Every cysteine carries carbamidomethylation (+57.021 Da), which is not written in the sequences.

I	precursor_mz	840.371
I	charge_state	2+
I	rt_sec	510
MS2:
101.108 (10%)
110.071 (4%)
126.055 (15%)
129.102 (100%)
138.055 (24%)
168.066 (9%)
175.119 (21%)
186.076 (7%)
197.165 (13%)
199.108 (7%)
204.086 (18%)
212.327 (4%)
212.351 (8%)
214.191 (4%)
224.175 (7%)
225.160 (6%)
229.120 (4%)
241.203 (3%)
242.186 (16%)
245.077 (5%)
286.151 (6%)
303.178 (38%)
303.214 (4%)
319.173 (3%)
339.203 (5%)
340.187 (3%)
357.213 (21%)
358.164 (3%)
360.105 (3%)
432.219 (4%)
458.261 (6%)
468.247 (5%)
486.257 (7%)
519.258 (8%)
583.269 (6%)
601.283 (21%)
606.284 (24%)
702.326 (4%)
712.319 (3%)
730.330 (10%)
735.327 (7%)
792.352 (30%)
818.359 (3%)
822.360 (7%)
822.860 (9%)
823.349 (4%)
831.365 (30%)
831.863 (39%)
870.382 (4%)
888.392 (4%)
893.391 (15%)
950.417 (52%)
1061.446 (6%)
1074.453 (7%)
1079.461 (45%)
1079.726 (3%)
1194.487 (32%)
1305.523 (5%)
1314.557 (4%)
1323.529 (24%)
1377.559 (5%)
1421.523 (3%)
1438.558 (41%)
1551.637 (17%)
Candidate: KLDEDEGTGESSEQR
Conf.: very high
Chemical formula: C65H106N20O32; Intensity explained: 70%; Precursor neutral mass: 1678.727 Da; Order taken from the database: none
Assigned peaks: a_1 101.108, y_1 175.119, a_2 214.191, b_2-H2O 224.175, b_2-NH3 225.160, int LD 229.120, b_2 242.186, int DE 245.077, y_2-NH3 286.151, y_2 303.178, b_3-H2O 339.203, b_3-NH3 340.187, b_3 357.213, int DED 360.105, y_3 432.219, a_4 458.261, b_4-H2O 468.247, b_4 486.257, b_5-H2O 583.269, b_5 601.283, y_5 606.284, a_6 702.326, b_6-H2O 712.319, b_6 730.330, y_6 735.327, y_7 792.352, p-H2O²⁺ 831.365, p-NH3²⁺ 831.863, b_8-H2O 870.382, b_8 888.392, y_8 893.391, y_9 950.417, y_10-H2O 1061.446, b_10 1074.453, y_10 1079.461, y_11 1194.487, y_12-H2O 1305.523, y_12 1323.529, b_13 1377.559, y_13-NH3 1421.523, y_13 1438.558, y_14 1551.637

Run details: The biological material was derived from Saccharomyces cerevisiae. Yeast grown in YPD to OD600 1.0; bead-beater lysis; anti-FLAG or IgG bead pull-down of tagged bait; on-bead reduction, alkylation, trypsin digestion; C18 desalting; nanoLC (PepMap C18, 70 min gradient) on Q Exactive HF, DDA; Proteome Discoverer search with phosphosites. Sample conditions: material: affinity-purified protein complexes from cell lysate; medium: YPD rich medium; time: grown to OD600 1.0; extract: anti-FLAG or IgG bead affinity purification, on-bead trypsin digest. The digest was prepared with trypsin. Instrument used: Q Exactive HF. Fragmentation used: HCD.